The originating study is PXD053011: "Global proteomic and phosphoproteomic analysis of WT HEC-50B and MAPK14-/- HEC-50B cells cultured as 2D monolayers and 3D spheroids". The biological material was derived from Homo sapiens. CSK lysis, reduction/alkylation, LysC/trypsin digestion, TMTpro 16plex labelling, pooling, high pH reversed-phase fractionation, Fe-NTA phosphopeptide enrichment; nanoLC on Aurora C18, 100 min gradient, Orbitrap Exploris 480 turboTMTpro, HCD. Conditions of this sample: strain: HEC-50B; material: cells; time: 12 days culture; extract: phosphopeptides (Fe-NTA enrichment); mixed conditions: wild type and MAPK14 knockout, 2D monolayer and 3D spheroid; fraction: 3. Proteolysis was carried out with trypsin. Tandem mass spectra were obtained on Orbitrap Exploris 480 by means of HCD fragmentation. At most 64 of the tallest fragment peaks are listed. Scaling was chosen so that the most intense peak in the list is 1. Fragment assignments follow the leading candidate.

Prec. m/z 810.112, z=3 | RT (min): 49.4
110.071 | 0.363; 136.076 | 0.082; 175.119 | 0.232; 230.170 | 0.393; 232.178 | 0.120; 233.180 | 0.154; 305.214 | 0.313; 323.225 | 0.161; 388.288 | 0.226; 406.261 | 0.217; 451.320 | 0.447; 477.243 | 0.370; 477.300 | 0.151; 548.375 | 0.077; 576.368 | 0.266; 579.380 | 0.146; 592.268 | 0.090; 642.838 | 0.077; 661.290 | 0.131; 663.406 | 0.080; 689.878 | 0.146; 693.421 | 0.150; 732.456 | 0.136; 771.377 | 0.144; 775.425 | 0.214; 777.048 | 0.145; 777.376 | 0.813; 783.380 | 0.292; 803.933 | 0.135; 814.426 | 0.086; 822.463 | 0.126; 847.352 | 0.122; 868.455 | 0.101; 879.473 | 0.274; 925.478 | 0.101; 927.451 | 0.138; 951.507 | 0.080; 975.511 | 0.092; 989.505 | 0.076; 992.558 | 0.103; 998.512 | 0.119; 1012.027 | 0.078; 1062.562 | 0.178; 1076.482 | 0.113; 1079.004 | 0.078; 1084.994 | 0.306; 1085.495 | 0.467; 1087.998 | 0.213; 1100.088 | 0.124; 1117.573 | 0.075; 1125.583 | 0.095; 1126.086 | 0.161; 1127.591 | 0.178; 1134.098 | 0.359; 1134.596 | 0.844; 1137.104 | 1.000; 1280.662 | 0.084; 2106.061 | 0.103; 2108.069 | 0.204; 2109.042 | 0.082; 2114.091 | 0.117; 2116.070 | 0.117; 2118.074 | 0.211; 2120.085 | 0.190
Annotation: y1 +K(+304.21) (451.32), y2 +Q (579.38), y3 +N (693.42), y4 +E (822.46), y5 +E (951.51), y8 +TEV (1280.66), y10^2 +LR (775.43), y15^2 (1012.03), b1 +(+304.21)-T (406.26), b2 +A (477.30), b3 +V (576.37), b4 +S (663.41), b6 +SE (879.47), b7 +L (992.56), b10^2 +RTE (689.88), b12^2 +VE (803.93), b13^2 +E (868.46), b14^2 +N (925.48), b15^2 +Q (989.51), a3 (548.38), cleaved tag (305.21)
Sequence: (+304.21)-TAVSSELRTEVEENQK(+304.21) [99%]
Formula: C90[13C]14H176N24[15N]4O37; Calculated mass: 2427.3102 Da; Bond coverage: 13 of 15; Source protein: UDP-glucose:glycoprotein glucosyltransferase 1 (UGGT1, Q9NYU2); Residues: 363-378; Organism: Homo sapiens